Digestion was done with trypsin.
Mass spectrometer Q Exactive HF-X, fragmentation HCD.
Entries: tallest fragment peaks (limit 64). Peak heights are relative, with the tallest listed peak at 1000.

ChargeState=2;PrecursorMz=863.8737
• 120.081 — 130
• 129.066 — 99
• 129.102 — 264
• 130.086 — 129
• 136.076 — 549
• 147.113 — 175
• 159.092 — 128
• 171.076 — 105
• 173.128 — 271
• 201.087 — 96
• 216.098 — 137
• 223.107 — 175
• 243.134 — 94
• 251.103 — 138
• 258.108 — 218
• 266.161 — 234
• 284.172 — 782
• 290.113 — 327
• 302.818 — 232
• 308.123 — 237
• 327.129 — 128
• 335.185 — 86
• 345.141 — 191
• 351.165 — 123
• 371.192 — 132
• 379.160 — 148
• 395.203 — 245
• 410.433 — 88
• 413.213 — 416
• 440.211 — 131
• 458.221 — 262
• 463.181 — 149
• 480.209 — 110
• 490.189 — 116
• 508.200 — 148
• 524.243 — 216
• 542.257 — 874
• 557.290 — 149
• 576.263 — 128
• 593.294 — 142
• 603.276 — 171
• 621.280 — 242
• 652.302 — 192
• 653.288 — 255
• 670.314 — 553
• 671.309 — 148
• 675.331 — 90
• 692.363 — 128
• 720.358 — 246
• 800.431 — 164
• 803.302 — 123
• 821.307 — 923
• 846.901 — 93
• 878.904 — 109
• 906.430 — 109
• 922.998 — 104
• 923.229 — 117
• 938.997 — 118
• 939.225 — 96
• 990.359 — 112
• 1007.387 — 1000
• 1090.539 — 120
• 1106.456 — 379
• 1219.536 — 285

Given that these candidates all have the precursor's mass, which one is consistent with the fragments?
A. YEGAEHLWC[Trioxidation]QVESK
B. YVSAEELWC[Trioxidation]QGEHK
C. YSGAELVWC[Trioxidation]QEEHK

Answer: C
Counting the matched b and y ions gives 1 for A, 3 for B and 16 for C.

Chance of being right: 0.90
Labelled peaks: 1007.39 (y7) | 821.31 (y6) | 542.26 (y4) | 284.17 (y2) | 670.31 (y5) | 136.08 (immonium Y) | 413.21 (y3) | 1106.46 (y8) | 290.11 (b3-H2O) | 1219.54 (y9) | 129.10 (y1-H2O) | 653.29 (y5-NH3) | 720.36 (b7) | 395.20 (y3-H2O) | 621.28 (b6) | 308.12 (b3) | 266.16 (y2-H2O) | 258.11 (int(QE)) | 524.24 (y4-H2O) | 652.30 (y5-H2O) | 345.14 (int(SGAE)) | 223.11 (a2) | 147.11 (y1) | 603.28 (b6-H2O) | 379.16 (b4) | 508.20 (b5) | 593.29 (a6) | 251.10 (b2) | 216.10 (int(SGA)) | 371.19 (int(GAEL)) | 130.09 (y1-NH3) | 692.36 (a7) | 159.09 (immonium W) | 803.30 (y6-H2O) | 351.17 (a4) | 490.19 (b5-H2O) | 990.36 (y7-NH3) | 480.21 (a5) | 906.43 (b8) | 129.07 (int(GA)) | 201.09 (int(AE)) | 243.13 (int(EL))